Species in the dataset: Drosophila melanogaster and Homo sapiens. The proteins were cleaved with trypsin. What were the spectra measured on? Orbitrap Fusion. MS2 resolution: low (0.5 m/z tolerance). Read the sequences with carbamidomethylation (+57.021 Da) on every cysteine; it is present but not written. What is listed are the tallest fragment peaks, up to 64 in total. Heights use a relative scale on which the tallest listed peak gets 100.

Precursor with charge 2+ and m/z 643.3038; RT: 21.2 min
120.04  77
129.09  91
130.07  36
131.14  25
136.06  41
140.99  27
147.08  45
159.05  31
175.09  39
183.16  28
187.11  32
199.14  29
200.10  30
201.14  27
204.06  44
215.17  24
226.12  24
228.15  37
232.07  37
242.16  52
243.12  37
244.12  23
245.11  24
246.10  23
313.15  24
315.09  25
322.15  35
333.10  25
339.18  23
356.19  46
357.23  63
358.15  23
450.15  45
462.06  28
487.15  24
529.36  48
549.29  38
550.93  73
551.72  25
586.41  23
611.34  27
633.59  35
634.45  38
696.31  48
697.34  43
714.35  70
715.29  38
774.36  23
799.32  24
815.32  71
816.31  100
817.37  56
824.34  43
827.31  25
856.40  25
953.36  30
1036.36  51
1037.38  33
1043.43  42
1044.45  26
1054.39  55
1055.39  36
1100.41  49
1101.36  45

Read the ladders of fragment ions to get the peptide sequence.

Precursor m/z 643.3038, charge 2+, neutral mass 1284.593 Da.

y ions in order from the C-terminus, measured from water plus a proton (19.018):
y1 175.09: +156.07 = R
y2 322.15: +147.06 = F
y 450.15: +128.00 = a gap (could be K/Q, or A + G, in either order)
y 549.29: +99.14 = V
y 696.31: +147.02 = F
y 824.34: +128.03 = K/Q
y 953.36: +129.02 = E
y 1054.39: +101.03 = T
The gap from the last y ion to the whole peptide (MH+) is 231.21, which corresponds to a gap (could be A + C(+57.02), in either order)

b ions read from the N-terminal end; the starting point is a proton (1.007):
b2 232.07: +231.06 = a gap (could be A + C(+57.02), in either order)
b3 333.10: +101.03 = T
b4 462.06: +128.96 = E

Result: (231.06 Da)TE(K/Q)FV(128.00 Da)FR, incomplete where a mass is shown.

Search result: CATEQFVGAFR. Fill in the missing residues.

C(+57.02)A accounts for the 231.06 gap (calc. 231.068).
GA accounts for the 128.00 gap (calc. 128.059).
The peptide's calculated mass is 1284.592 Da.

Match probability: 0.99
Annotated peaks:
m/z 120.04: immonium F
m/z 1054.39: y9
m/z 696.31: y6
m/z 450.15: y4
m/z 204.06: a2
m/z 824.34: y7
m/z 175.09: y1
m/z 634.45: precursor-H2O++
m/z 549.29: y5
m/z 232.07: b2
m/z 1055.39: y9 isotope
m/z 322.15: y2
m/z 953.36: y8
m/z 462.06: b4
m/z 315.09: b3-H2O
m/z 333.10: b3